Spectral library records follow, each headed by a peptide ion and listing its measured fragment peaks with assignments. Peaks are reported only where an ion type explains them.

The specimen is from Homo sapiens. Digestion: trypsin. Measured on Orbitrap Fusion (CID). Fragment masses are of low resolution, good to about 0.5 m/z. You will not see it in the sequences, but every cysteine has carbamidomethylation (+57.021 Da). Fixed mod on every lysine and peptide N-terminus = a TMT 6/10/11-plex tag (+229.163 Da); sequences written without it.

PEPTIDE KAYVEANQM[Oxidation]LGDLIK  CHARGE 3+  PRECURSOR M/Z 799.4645
MZ 376.27 INT 69 <y1>
MZ 411.41 INT 11 <b3^2>
MZ 489.40 INT 54 <y2>
MZ 525.48 INT 21 <b5^2>
MZ 560.78 INT 17 <b6^2>
MZ 602.44 INT 48 <y3>
MZ 603.47 INT 17 <y3 isotope>
MZ 618.02 INT 26 <b7^2>
MZ 682.15 INT 71 <b8^2>
MZ 717.47 INT 22 <y4>
MZ 755.56 INT 100 <b9^2>
MZ 774.51 INT 66 <y5>
MZ 775.46 INT 25 <y5 isotope>
MZ 812.10 INT 23 <b10^2>
MZ 840.74 INT 30 <b11^2>
MZ 887.55 INT 32 <y6>
MZ 888.70 INT 16 <y6 isotope>
MZ 898.20 INT 84 <b12^2>
MZ 954.70 INT 66 <b13^2>
MZ 1011.26 INT 72 <b14^2>
MZ 1034.67 INT 12 <y7>
MZ 1120.73 INT 14 <b6>
MZ 1234.74 INT 13 <b7>
Posterior probability: 99%

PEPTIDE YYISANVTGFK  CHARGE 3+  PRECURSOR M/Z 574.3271
MZ 341.27 INT 11 <y4^2>
MZ 376.24 INT 33 <y1>
MZ 377.23 INT 4 <y1 isotope>
MZ 471.36 INT 15 <b6^2>
MZ 511.93 INT 3 <b7-H2O^2>
MZ 520.89 INT 100 <b7^2>
MZ 523.35 INT 31 <y2>
MZ 524.29 INT 8 <y2 isotope>
MZ 556.37 INT 3 <b2>
MZ 568.53 INT 18 <precursor-H2O^3>
MZ 580.37 INT 32 <y3>
MZ 581.38 INT 9 <y3 isotope>
MZ 590.91 INT 41 <b9-H2O^2>
MZ 599.99 INT 13 <b9^2>
MZ 669.42 INT 9 <b3>
MZ 670.41 INT 4 <b3 isotope>
MZ 673.54 INT 30 <b10^2>
MZ 681.41 INT 44 <y4>
MZ 682.48 INT 13 <y4 isotope>
MZ 756.49 INT 3 <b4>
MZ 827.49 INT 3 <b5>
MZ 941.53 INT 11 <b6>
MZ 942.48 INT 5 <b6 isotope>
MZ 1040.60 INT 5 <b7>
Posterior probability: 99%

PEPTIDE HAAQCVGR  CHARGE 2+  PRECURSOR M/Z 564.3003
MZ 367.19 INT 37 <b1>
MZ 438.28 INT 21 <b2>
MZ 509.29 INT 16 <b3>
MZ 555.41 INT 100 <precursor-H2O^2>
MZ 637.28 INT 13 <b4>
MZ 690.41 INT 24 <y6>
MZ 761.33 INT 60 <y7>
MZ 762.36 INT 26 <y7 isotope>
Posterior probability: 98%

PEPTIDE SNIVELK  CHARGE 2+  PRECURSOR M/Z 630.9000
MZ 317.06 INT 17 <b1>
MZ 376.25 INT 70 <y1>
MZ 431.26 INT 46 <b2>
MZ 489.42 INT 100 <y2>
MZ 490.37 INT 22 <y2 isotope>
MZ 516.34 INT 41 <a3>
MZ 544.31 INT 64 <b3>
MZ 545.28 INT 20 <b3 isotope>
MZ 618.48 INT 78 <y3>
MZ 619.40 INT 24 <y3 isotope>
MZ 621.82 INT 52 <precursor-H2O^2>
MZ 643.37 INT 37 <b4>
MZ 717.50 INT 85 <y4>
MZ 718.52 INT 26 <y4 isotope>
MZ 772.44 INT 73 <b5>
MZ 773.43 INT 30 <b5 isotope>
MZ 830.57 INT 24 <y5>
MZ 885.57 INT 28 <b6>
MZ 886.55 INT 16 <b6 isotope>
MZ 944.54 INT 27 <y6>
MZ 945.56 INT 13 <y6 isotope>
Posterior probability: 99%